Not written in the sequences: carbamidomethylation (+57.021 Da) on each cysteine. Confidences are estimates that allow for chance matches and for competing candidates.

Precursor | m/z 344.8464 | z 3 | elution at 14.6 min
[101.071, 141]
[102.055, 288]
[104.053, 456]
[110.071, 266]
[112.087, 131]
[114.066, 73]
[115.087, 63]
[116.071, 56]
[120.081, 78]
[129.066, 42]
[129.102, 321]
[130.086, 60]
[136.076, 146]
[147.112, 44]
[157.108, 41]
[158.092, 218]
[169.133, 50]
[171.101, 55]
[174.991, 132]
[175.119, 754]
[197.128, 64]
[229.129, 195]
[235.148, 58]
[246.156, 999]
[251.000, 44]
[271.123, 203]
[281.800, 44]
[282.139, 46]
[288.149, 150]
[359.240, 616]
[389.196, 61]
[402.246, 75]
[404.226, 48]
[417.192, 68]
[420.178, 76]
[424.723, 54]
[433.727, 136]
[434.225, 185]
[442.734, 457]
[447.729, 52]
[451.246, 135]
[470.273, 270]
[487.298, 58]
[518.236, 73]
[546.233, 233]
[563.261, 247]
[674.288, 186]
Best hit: MREEQLAR
Confidence in the match: confident
Molecular formula: C41H73N15O14S
Calculated monoisotopic mass: 1031.5182 Da
Mass error: -0.8 ppm
Intensity explained: 70%
Bonds covered: 7 of 7
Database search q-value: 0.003
Stretches of unproven order: none
Identified fragments: 175.119 is y1, 246.156 is y2, 359.240 is y3, 487.298 is y4, 451.246 is y7²⁺, 288.149 is b2, 417.192 is b3, 546.233 is b4, 674.288 is b5, 157.108 is y1-H2O, 158.092 is y1-NH3, 229.129 is y2-NH3, 470.273 is y4-NH3, 442.734 is y7-NH3²⁺, 271.123 is b2-NH3, 389.196 is a3, 518.236 is a4, 101.071 is immonium Q, 102.055 is immonium E, 104.053 is immonium M, 112.087 is immonium R-NH3

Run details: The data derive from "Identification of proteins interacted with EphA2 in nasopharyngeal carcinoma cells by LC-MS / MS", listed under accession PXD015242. The origin of the sample is Homo sapiens. Conditions of this sample: strain: 5-8F nasopharyngeal carcinoma cell line; material: cell lysate; health: nasopharyngeal carcinoma; extract: anti-EphA2 co-immunoprecipitate, SDS-PAGE in-gel tryptic digest. Proteins were subjected to digestion with trypsin. Instrument and fragmentation method: Q Exactive, HCD.